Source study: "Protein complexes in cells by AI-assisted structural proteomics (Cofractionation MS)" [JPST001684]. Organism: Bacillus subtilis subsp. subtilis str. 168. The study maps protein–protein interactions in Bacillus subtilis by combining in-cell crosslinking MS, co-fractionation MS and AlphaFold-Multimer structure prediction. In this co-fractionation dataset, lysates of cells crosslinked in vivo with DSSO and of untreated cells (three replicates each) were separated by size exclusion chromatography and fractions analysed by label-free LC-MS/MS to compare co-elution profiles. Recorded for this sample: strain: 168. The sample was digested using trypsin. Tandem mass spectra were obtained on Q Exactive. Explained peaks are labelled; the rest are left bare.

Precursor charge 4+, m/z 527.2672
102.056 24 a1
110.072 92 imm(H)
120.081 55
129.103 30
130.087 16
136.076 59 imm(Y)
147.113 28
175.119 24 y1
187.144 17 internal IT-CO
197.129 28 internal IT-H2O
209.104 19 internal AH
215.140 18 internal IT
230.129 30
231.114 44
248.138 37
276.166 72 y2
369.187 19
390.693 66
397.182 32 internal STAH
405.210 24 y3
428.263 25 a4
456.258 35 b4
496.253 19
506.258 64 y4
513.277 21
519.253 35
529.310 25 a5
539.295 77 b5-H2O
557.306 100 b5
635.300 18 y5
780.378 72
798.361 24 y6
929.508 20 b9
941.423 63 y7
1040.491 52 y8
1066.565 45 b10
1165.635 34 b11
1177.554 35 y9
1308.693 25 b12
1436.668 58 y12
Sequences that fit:
#1 ERGITISTAHVE[Methyl]YETETR: very likely, 90%
Molecular formula: C89H144N26O33
Monoisotopic mass: 2105.0389 Da
Precursor mass error: +0.4 ppm
Matched intensity: 70%
Cleavages seen: 12 of 17
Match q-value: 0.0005
Organism: Bacillus subtilis
Residues the ladder does not order: E1-I4, S7-A9